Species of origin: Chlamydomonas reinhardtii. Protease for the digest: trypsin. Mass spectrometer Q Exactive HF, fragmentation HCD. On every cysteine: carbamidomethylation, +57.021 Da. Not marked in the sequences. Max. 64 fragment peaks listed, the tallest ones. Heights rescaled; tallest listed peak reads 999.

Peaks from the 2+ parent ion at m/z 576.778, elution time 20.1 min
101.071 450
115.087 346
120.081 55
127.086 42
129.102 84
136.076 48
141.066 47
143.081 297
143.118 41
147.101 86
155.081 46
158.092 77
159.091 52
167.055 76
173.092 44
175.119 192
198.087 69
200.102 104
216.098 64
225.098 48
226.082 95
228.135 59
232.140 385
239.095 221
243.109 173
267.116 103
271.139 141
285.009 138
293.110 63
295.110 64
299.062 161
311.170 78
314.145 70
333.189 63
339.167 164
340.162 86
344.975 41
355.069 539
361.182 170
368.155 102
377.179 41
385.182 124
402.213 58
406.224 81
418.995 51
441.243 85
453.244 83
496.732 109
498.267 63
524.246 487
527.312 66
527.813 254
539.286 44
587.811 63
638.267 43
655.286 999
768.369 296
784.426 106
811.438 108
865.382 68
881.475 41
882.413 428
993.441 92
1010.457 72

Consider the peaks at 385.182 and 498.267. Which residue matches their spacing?
The residue matching the gap of 113.085 is leucine or isoleucine (L/I), residue mass 113.084.

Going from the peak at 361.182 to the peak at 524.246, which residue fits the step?
Gap 163.064: tyrosine (Y), residue mass 163.063.

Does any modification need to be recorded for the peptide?
Negative.

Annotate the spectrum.
175.12 y1 +R, 232.14 y2 +G, 361.18 y3 +E, 524.25 y4 +Y, 655.29 y5 +M, 768.37 y6 +I, 882.41 y7 +N, 143.08 b2 +AA, 271.14 b3 +Q, 385.18 b4 +N, 498.27 b5 +I, 158.09 y1-NH3, 865.38 y7-NH3, 993.44 y8-NH3, 496.73 y8-H2O 2+, 368.16 b4-NH3, 115.09 a2, 200.10 int. AQ, 228.14 int. NI, 243.11 int. QN, 267.12 int. MY-CO, 293.11 int. YE, 295.11 int. MY, 314.15 int. AQN, 101.07 Imm-Q, 136.08 Imm-Y

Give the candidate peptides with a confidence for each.
AAQNIMYEGR
Estimated confidence: 0.99
Runners-up: nothing close

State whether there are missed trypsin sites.
The peptide contains none.

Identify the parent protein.
Cilia- and flagella-associated protein 91 (CFAP91, A8IH47), residues 557 to 566; number of other genes with the same peptide: 1.